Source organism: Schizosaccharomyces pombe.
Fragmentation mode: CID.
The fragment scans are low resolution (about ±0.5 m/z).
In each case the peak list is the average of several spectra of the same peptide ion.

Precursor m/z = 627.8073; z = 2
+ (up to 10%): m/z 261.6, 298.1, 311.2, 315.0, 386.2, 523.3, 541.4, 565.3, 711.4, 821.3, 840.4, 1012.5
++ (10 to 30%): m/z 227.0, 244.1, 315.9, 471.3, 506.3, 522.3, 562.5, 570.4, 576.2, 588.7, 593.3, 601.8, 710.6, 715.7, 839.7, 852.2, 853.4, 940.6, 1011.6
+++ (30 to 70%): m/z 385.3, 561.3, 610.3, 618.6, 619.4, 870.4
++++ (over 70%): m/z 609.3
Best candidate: DQATETSHPIR (secure)
Elemental formula: C51H83N17O20; Calculated mass: 1253.6000 Da; Matched intensity: 55%; Backbone bonds with an ion: 8 of 10; Organism: Schizosaccharomyces pombe
What each peak is:
385.3,y3
522.3,y4
609.3,y5
710.6,y6
839.7,y7
940.6,y8
1011.6,y9
506.3,y9++
570.4,y10++
244.1,b2
315.0,b3
870.4,b8
821.3,y7-H2O
227.0,b2-NH3
298.1,b3-NH3
618.6,precursor-H2O++
386.2,y3 iso1
523.3,y4 iso1
711.4,y6 iso1
1012.5,y9 iso1